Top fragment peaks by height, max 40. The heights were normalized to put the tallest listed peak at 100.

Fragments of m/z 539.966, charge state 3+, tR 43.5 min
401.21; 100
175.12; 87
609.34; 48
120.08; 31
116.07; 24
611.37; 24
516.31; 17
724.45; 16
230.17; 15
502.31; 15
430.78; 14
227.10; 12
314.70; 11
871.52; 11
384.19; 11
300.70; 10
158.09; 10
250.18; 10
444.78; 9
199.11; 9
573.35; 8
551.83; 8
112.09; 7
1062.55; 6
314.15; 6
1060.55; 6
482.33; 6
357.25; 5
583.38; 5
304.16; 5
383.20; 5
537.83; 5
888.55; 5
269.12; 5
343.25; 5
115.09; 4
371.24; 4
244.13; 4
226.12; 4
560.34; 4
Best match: (tmt)-LRELFE(me)ADPER
Probability: 90%
PTMs: a TMT 6/10/11-plex tag on the N-terminus and methylation on E6; Elemental formula: C69[13C]4H117N18[15N]O22; Calculated mass: 1616.8725 Da; Explained intensity: 79%; Cleavages seen: 10 of 10; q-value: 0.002; Measured neutral mass: 1616.876 Da
Ions assigned: 112.09 = Imm-R-NH3, 120.08 = Imm-F, 158.09 = y1-NH3+, 175.12 = y1+, 199.11 = int PE-CO, 227.10 = int PE, 230.17 = whole tag, 250.18 = b2++, 304.16 = y2+, 314.70 = b3++, 343.25 = b1+, 371.24 = b4++, 383.20 = y3-H2O+, 384.19 = y3-NH3+, 401.21 = y3+, 444.78 = b5++, 482.33 = b2-NH3+, 516.31 = b6++, 551.83 = b7++, 609.34 = b8++, 611.37 = b3-NH3+, 724.45 = b4-NH3+, 871.52 = b5-NH3+, 888.55 = b5+

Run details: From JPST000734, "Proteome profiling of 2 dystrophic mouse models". Sampled organism(s): Mus musculus. The sample: strain: C57BL/6 background; material: tibialis anterior muscle; health: mixed: healthy and Duchenne muscular dystrophy models; multiplexed genotypes: wild type, mdx, mdx52 (3 mice each); fraction: IEF fraction 63. The proteins were cleaved with trypsin. Instrument = Q Exactive; fragmentation = HCD.